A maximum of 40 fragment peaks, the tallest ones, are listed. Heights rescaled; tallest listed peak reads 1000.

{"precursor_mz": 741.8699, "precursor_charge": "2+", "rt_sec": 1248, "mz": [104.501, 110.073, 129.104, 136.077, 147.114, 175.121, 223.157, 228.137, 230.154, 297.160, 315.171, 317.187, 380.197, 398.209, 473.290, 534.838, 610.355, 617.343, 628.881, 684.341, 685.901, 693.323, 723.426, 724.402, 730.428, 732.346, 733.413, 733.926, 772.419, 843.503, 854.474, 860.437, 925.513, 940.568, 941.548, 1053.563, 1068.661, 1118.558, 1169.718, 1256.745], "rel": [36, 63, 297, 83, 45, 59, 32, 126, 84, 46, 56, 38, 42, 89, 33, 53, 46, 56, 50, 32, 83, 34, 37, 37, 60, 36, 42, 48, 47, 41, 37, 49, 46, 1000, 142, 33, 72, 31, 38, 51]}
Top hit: GDQEQAMLHAVQR
Conf.: 90%
Other candidates: -
Mods: none
Chemical formula: C60H99N21O21S
Calculated mass: 1481.7045 Da
Error: +14.0 ppm
Source protein: Ras GTPase-activating-like protein IQGAP3 (IQGAP3, Q86VI3)
Order not shown by the fragments: G1-E4, A10-Q12
Fragment ions: 110.073 (imm(H)), 175.121 (y1), 925.513 (y8), 610.355 (y5), 854.474 (y7), 723.426 (y6), 473.290 (y4), 1053.563 (y9)

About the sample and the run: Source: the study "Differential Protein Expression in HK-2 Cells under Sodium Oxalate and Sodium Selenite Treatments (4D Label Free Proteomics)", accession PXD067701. Organism: Homo sapiens. The sample: strain: HK-2; material: cells. Digestion: trypsin. Setup: Q Exactive, HCD.